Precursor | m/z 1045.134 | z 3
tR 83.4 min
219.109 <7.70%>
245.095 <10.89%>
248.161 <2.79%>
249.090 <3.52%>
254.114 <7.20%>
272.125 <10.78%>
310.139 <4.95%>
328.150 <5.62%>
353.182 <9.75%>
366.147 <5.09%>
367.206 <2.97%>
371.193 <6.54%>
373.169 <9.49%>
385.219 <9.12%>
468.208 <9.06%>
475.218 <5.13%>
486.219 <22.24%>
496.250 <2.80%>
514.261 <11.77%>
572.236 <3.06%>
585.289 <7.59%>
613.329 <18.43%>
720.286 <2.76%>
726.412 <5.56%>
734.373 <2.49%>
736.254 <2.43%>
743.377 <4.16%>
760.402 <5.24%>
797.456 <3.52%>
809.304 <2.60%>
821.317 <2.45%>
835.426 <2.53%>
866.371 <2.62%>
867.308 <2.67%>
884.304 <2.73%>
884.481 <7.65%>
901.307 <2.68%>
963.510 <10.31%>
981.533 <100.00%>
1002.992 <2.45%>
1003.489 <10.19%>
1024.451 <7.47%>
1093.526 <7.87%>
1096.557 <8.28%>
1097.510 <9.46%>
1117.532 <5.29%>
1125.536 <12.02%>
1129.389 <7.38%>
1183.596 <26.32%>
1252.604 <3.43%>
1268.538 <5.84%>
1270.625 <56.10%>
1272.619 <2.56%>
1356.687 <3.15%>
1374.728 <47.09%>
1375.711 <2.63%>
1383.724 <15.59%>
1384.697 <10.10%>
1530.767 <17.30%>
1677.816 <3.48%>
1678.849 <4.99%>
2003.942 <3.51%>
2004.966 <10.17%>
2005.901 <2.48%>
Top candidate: AFM(ox)TDDGM(ox)PMPTEFFLSSDPSAIVEHTK, 0.75; alternatively AFM(ox)TDDGMPM(ox)PTEFFLSSDPSAIVEHTK, 0.25
Protein: glutamine--fructose-6-phosphate transaminase (isomerizing) (SMACR_00314, A0A8S9A5X9) | Residues: 262-289 | Neutral mass: 3132.380 Da
Annotated peaks, taking the likeliest candidate:
219.109 <7.70%> b2
245.095 <10.89%> M(ox)P internal
248.161 <2.79%> y2
249.090 <3.52%> M(ox)T internal
254.114 <7.20%> ?
272.125 <10.78%> ?
310.139 <4.95%> PTE-H2O internal
328.150 <5.62%> PTE internal
353.182 <9.75%> ?
366.147 <5.09%> b3
367.206 <2.97%> y3-H2O
371.193 <6.54%> ?
373.169 <9.49%> ?
385.219 <9.12%> y3
468.208 <9.06%> ?
475.218 <5.13%> PTEF internal
486.219 <22.24%> ?
496.250 <2.80%> y4-H2O
514.261 <11.77%> y4
572.236 <3.06%> ?
585.289 <7.59%> ?
613.329 <18.43%> y5
720.286 <2.76%> ?
726.412 <5.56%> y6
734.373 <2.49%> ?
736.254 <2.43%> b7-H2O
743.377 <4.16%> ?
760.402 <5.24%> ?
797.456 <3.52%> y7
809.304 <2.60%> ?
821.317 <2.45%> ?
835.426 <2.53%> ?
866.371 <2.62%> ?
867.308 <2.67%> ?
884.304 <2.73%> ?
884.481 <7.65%> y8
901.307 <2.68%> b8
963.510 <10.31%> y9-H2O
981.533 <100.00%> y9
1002.992 <2.45%> y18++
1003.489 <10.19%> ?
1024.451 <7.47%> ?
1093.526 <7.87%> ?
1096.557 <8.28%> y10
1097.510 <9.46%> ?
1117.532 <5.29%> ?
1125.536 <12.02%> ?
1129.389 <7.38%> b10
1183.596 <26.32%> y11
1252.604 <3.43%> y12-H2O
1268.538 <5.84%> ?
1270.625 <56.10%> y12
1272.619 <2.56%> ?
1356.687 <3.15%> ?
1374.728 <47.09%> ?
1375.711 <2.63%> ?
1383.724 <15.59%> y13
1384.697 <10.10%> ?
1530.767 <17.30%> y14
1677.816 <3.48%> y15
1678.849 <4.99%> ?
2003.942 <3.51%> ?
2004.966 <10.17%> y18
2005.901 <2.48%> ?

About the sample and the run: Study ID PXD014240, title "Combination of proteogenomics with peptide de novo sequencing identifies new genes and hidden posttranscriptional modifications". The sample under study is from Sordaria macrospora. Recorded for this sample: strain: R19027 (wild type); genotype: wild type; genome: PRJNA391581; material: mycelium; time: 7 days; medium: BMM liquid medium; method: trypsin digestion, pH 8. Proteolysis was carried out with trypsin.